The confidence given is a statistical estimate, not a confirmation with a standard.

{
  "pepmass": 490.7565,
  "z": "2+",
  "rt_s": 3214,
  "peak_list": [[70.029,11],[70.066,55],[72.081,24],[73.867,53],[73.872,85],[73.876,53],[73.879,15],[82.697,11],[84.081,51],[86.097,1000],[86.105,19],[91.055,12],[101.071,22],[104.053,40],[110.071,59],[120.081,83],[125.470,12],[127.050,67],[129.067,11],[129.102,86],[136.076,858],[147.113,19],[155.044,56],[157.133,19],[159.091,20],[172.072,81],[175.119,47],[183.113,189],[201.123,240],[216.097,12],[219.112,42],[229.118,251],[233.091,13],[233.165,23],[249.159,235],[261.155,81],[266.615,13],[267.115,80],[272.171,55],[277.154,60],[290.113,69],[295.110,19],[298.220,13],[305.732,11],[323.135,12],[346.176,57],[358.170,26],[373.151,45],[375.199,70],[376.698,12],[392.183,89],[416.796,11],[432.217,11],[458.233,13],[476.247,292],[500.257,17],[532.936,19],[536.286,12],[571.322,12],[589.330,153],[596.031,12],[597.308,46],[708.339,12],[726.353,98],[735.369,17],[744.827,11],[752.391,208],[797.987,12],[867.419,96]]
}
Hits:
  LDYLTNNK: confident
Explained intensity: 69%; Cleavages seen: 7 of 7; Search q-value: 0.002; From protein: Vitellogenin (NEMVEDRAFT_v1g205229, A7S177); Location: 52-59; Measured neutral mass: 979.498 Da; Termini: one end was not made by the enzyme; Residues the ladder does not order: none
Peak assignments: immonium K-NH3 at 84.081; immonium L/I at 86.097; y1-H2O at 129.102; immonium Y at 136.076; y1 at 147.113; a2 at 201.123; TN internal at 216.097; b2 at 229.118; YL-CO internal at 249.159; y2 at 261.155; YL internal at 277.154; y3-NH3 at 358.170; y3 at 375.199; y6^2+ at 376.698; b3 at 392.183; y4-H2O at 458.233; y4 at 476.247; y5-H2O at 571.322; y5 at 589.330; y6-NH3 at 735.369; y6 at 752.391; y7 at 867.419

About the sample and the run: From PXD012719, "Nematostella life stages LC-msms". The sample material stems from Nematostella vectensis. Enzymatic digestion was performed using trypsin. MS instrument: Q Exactive | fragmentation: HCD.